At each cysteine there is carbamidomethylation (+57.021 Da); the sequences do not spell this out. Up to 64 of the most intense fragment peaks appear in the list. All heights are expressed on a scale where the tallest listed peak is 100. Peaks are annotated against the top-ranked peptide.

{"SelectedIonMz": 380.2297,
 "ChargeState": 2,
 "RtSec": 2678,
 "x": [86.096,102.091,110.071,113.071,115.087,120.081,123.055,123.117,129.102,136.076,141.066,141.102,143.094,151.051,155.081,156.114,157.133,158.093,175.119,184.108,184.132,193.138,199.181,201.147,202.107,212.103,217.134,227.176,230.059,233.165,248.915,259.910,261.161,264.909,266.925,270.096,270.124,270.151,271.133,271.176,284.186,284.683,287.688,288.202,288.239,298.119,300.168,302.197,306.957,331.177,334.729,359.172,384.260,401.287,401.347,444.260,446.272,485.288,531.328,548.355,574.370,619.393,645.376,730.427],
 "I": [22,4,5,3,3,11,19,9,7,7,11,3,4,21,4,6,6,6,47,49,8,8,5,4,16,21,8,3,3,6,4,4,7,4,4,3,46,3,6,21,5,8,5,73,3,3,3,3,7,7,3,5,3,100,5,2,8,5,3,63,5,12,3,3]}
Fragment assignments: 86.096 imm L/I, 113.071 a2, 120.081 imm F, 123.055 b2-H2O, 141.066 b2, 155.081 int(T[Dehydrated]A), 158.093 y1-NH3, 175.119 y1, 184.108 a3, 199.181 int(II-CO), 212.103 b3, 227.176 int(II), 233.165 int(FI-CO), 261.161 int(FI), 271.176 y2-NH3, 288.202 y2, 331.177 a4, 359.172 b4, 384.260 y3-NH3, 401.287 y3, 531.328 y4-NH3, 548.355 y4, 619.393 y5
Peptide: GT[Dehydrated]AFIIR (prob. 90%)
Formula: C36H58N10O8; Theoretical neutral mass: 758.4439 Da; Error: +1.2 ppm; Cleavages seen: 5 of 6; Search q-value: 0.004; Protein: Cation-independent mannose-6-phosphate receptor (Igf2r, Q07113); Protein positions: 1026-1032; Observed mass: 758.445 Da

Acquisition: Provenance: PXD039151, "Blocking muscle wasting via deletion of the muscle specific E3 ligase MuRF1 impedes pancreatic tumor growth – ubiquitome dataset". The sample analysed here came from Mus musculus. The study asks whether the muscle-specific E3 ubiquitin ligase MuRF1 is required for muscle wasting caused by pancreatic cancer. Wild-type and MuRF1 knockout mice received orthotopic KPC pancreatic tumor cells or saline (sham), and tibialis anterior muscles were collected over tumor progression. This dataset covers the ubiquitinome, measured on pooled muscle samples per group. Experimental condition: material: tibialis anterior muscle (pooled); extract: diGly (K-ε-GG) ubiquitin remnant peptide enrichment. Digest: trypsin. Fragment spectra were generated by HCD and measured on Orbitrap Fusion Lumos.